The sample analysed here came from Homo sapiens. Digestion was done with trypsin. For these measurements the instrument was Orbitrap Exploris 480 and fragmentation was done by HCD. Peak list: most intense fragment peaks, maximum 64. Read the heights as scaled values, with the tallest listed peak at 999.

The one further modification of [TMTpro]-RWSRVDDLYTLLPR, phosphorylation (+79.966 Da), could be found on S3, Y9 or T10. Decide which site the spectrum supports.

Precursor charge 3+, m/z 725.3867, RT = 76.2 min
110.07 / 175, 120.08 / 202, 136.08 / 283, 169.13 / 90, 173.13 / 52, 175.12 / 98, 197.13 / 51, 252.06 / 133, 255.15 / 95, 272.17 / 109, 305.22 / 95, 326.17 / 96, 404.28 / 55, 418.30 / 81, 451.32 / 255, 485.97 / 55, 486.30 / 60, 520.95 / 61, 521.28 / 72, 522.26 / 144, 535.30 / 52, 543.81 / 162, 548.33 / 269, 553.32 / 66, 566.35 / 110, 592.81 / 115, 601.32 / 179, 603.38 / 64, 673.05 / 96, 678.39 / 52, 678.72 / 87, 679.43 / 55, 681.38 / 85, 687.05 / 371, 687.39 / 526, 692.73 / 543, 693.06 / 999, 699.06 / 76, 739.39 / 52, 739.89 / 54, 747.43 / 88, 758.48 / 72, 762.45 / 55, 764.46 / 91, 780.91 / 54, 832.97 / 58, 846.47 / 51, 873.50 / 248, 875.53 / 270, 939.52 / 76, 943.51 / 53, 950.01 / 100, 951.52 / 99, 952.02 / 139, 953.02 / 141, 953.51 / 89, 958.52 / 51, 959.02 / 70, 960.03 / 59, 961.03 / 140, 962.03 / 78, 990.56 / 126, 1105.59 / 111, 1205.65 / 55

The position is S3, as in [TMTpro]-RWS[Phospho]RVDDLYTLLPR. Ion evidence (y(7) at 875.53, y(8) at 990.56 and y(9) at 1105.59) fits S3, not Y9. Take y(7) at 875.53, y(8) at 990.56 and y(9) at 1105.59: this evidence fits S3 and not T10.

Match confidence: 99%
Peak labels: y(1) (175.12), y(2) (272.17), y(6) (762.45), y(7) (875.53), y(8) (990.56), y(9) (1105.59), y(2)-NH3 (255.15), b(5)-H3PO4++ (486.30), b(6)-H3PO4++ (543.81), b(7)-H3PO4++ (601.32), b(9)-H3PO4++ (739.39), b(11)-H3PO4++ (846.47), b(13)-H3PO4++ (951.52), precursor-H3PO4+++ (692.73), imm. Y (136.08), cleaved tag (305.22), precursor-H3PO4+++ isotope (693.06), b(9)-H3PO4++ isotope (739.89), b(13)-H3PO4++ isotope (952.02)